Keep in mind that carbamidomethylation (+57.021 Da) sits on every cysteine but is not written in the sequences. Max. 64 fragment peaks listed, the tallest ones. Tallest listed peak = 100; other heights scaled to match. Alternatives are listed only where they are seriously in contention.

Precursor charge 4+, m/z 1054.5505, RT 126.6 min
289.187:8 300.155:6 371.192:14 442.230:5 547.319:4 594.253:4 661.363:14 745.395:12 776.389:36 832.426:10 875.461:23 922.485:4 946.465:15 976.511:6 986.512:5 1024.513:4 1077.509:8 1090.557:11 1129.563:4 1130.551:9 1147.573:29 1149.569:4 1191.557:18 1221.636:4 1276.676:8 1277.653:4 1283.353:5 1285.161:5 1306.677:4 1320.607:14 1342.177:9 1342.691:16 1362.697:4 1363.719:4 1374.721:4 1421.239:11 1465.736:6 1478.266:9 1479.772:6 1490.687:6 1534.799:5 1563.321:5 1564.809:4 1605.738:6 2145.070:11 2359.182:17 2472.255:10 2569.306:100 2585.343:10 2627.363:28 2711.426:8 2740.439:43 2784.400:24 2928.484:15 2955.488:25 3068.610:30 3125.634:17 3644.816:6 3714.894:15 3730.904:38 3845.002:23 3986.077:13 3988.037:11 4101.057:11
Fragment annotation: y5 = 547.319, y6 +N = 661.363, y7 +N[+0.9840] = 776.389, y8 +V = 875.461, y9 +T = 976.511, y10 +N = 1090.557, y11 +G = 1147.573, y36 = 3845.002, b3 +IDA = 300.155, b4 +A = 371.192, b25 = 2627.363, b26 +I = 2740.439, b27++ +T = 1421.239, b28 +N = 2955.488, b28++ = 1478.266, b29 +L = 3068.610, b29++ = 1534.799, b30 +G = 3125.634, b30++ = 1563.321, y11-H2O = 1129.563, y11-NH3 = 1130.551, y28-H2O++ = 1465.736, y35-NH3 = 3714.894, int. VN[+0.9840]NL = 442.230
Plausible peptides:
1) IDAALAQVDTLRSDLGAVQNRFNSAITNLGNTVN[+0.9840]NLTSAR (confidence 85%)
2) something else (confidence 15%)
Calculated mass: 4214.1680 Da | Share of listed intensity explained: 45% | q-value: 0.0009 | Neutral mass: 4214.173 Da

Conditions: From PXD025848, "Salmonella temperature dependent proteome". Derived from Salmonella enterica subsp. enterica serovar Typhimurium str. 14028S. The proteins were cleaved with trypsin. The measurements were made on Q Exactive.